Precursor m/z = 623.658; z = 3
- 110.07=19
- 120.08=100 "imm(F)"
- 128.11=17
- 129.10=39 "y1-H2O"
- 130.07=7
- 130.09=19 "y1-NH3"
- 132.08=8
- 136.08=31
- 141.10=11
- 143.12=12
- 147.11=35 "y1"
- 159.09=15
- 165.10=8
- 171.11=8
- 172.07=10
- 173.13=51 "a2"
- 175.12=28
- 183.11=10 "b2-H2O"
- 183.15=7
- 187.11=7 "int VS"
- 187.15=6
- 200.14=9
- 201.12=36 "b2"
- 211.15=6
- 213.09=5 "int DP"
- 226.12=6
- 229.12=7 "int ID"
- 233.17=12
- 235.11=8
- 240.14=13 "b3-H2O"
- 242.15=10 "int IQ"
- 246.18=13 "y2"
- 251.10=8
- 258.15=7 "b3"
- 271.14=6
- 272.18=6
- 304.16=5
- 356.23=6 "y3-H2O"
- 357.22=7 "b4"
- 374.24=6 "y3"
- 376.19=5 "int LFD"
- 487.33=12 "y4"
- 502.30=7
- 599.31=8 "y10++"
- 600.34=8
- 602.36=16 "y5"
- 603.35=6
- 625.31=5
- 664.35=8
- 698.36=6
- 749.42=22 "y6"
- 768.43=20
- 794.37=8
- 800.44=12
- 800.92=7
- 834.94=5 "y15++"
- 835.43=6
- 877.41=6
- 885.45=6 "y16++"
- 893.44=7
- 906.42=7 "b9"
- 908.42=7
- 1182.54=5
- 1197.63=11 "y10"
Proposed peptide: VTGVSIDPDTLFDIQVK, carrying a sodium ion in place of a proton (+21.982 Da) at an undetermined site
Confidence: strong, 90%
Measured neutral mass: 1867.952 Da

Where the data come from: Digestion enzyme: trypsin. The method of fragmentation was HCD.